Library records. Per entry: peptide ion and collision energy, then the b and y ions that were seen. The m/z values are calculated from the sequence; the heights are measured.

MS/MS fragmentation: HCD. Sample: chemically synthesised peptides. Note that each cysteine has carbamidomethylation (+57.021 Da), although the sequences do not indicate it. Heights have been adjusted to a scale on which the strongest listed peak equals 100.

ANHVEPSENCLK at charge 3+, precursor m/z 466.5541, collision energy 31
147.11 92 y1+
260.20 13 y2+
276.13 6 b5++
323.15 62 b3+
324.66 19 b6++
420.23 22 y3+
422.21 54 b4+
424.20 75 y7++
534.27 71 y4+
538.26 7 y9++
551.26 100 b5+
663.31 55 y5+
750.35 55 y6+
847.40 35 y7+
864.38 8 b8+

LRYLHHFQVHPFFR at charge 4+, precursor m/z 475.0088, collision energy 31
175.12 25 y1+
217.13 14 b3++
270.19 4 b2+
283.66 84 y4++
322.19 22 y2+
342.20 5 b5++
352.19 3 y5++
401.72 2 y6++
405.55 26 y9+++
410.73 21 b6++
433.26 5 b3+
451.23 2 y10+++
469.26 100 y3+
484.27 26 b7++
539.29 15 y8++
543.28 3 y12+++
546.34 11 b4+
548.30 65 b8++
566.31 94 y4+
597.83 27 b9++
607.81 9 y9++
666.36 11 b10++
683.40 40 b5+
703.37 9 y5+
802.44 8 y6+
820.46 7 b6+
930.49 4 y7+
967.53 4 b7+
1077.56 2 y8+
1194.65 6 b9+

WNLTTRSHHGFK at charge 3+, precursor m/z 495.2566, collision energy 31
147.11 23 y1+
244.63 4 y4++
294.18 6 y2+
301.13 12 b2+
351.20 17 y3+
485.25 8 y8++
488.26 13 y4+
535.78 34 y9++
592.32 59 y10++
625.32 6 y5+
649.34 100 y11++
669.33 10 b11++

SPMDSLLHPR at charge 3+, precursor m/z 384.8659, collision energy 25
136.59 1 y2++
175.12 13 y1+
185.09 28 b2+
205.12 19 y3++
261.66 10 y4++
272.17 100 y2+
316.13 1 b3+
318.20 7 y5++
361.72 32 y6++
409.23 82 y3+
419.23 60 y7++
431.16 11 b4+
441.21 1 b8++
484.75 99 y8++
489.74 2 b9++
518.19 5 b5+
522.31 52 y4+
533.28 27 y9++
631.28 5 b6+
635.40 12 y5+
722.43 28 y6+
744.36 1 b7+
837.46 34 y7+
968.50 6 y8+